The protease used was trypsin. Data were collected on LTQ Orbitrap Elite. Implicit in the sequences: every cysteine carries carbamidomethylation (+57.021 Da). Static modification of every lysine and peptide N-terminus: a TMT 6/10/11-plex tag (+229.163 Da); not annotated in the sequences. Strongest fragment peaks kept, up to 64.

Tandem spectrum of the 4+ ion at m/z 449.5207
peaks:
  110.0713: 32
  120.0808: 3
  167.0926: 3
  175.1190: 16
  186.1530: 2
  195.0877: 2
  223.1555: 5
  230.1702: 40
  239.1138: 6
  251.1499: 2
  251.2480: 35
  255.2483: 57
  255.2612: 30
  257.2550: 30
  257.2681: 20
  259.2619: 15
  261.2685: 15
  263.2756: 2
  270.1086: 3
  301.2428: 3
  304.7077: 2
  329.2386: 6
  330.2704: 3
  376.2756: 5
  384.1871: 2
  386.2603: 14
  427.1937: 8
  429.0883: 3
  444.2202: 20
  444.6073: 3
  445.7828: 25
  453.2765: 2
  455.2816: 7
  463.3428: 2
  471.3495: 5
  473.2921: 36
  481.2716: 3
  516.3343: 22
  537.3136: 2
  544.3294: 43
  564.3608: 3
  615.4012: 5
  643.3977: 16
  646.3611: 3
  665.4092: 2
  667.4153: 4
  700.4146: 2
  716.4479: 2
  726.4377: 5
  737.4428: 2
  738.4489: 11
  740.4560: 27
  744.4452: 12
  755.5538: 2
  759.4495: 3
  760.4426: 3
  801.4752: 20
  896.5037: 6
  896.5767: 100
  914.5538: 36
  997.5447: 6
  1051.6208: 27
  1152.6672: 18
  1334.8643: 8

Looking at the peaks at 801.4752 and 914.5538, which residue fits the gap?
Delta = 113.0786; match: leucine or isoleucine (L/I) (residue mass 113.0841).

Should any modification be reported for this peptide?
No, there is none to report.

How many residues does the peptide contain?
Its length is 13 residues.

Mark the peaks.
175.12 = y1 +R | 444.22 = y4 +PGD | 801.48 = y5 +K | 914.55 = y6 +L | 1051.62 = y7 +H | 1152.67 = y8 +T | 329.24 = b1 +V | 386.26 = b2 +G | 473.29 = b3 +S | 544.33 = b4 +A | 643.40 = b5 +V | 744.45 = b6 +T | 427.19 = y4-NH3 | 455.28 = b3-H2O | 726.44 = b6-H2O | 667.42 = b9-H2O^2+ | 301.24 = a1 | 516.33 = a4 | 615.40 = a5 | 716.45 = a6 | 270.11 = internal-PGD | 110.07 = imm. H | 230.17 = whole tag

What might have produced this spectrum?
VGSAVTHLKPGDR - 99%

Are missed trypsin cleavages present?
Count: 0.

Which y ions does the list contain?
y1, y4, y5, y6, y7 and y8.

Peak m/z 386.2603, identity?
The peak at m/z 386.2603 belongs to b2, i.e. the first 2 residues (VG), charge 1+.

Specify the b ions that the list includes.
b1, b2, b3, b4, b5 and b6.